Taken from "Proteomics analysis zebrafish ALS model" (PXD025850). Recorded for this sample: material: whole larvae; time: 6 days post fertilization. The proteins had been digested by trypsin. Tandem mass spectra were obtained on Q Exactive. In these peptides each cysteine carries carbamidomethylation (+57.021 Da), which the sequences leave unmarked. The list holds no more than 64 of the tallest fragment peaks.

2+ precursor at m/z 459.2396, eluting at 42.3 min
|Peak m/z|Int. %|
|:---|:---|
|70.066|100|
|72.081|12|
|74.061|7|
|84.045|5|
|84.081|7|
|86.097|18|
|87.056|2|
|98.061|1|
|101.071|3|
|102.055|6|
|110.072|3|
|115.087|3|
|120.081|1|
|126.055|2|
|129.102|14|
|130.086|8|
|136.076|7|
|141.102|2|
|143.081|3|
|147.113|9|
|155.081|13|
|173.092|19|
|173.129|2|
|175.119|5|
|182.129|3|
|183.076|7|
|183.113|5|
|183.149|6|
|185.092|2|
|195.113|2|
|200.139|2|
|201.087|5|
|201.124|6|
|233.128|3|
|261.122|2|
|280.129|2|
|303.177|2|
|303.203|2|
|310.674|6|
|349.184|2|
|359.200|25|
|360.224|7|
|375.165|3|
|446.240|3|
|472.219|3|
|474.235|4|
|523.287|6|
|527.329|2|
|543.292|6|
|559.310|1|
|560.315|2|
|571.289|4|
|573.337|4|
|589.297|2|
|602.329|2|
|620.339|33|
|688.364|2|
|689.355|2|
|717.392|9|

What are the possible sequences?
EAPPYGGVK
Estimated confidence: 99%

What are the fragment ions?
{"y(1)": 147.113, "y(3)": 303.203, "y(4)": 360.224, "y(5)": 523.287, "y(6)": 620.339, "y(6)²⁺": 310.674, "y(7)": 717.392, "y(7)²⁺": 359.200, "b(2)": 201.087, "y(1)-H2O": 129.102, "y(1)-NH3": 130.086, "b(2)-H2O": 183.076, "b(3)-H2O": 280.129, "a(1)": 102.055, "a(2)": 173.092, "int. PP": 195.113, "int. PY-CO": 233.128, "int. PY": 261.122, "int. PYGG": 375.165, "int. PPYGG": 472.219, "int. PYGGV": 474.235, "int. PPYGGV": 571.289, "immonium P": 70.066, "immonium V": 72.081, "immonium E-H2O": 84.045, "immonium K-NH3": 84.081, "immonium Y": 136.076}

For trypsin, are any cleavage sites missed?
Zero missed sites.

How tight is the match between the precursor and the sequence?
The m/z should be 459.2400 in theory, so the error is -0.9 ppm.

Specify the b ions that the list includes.
b2.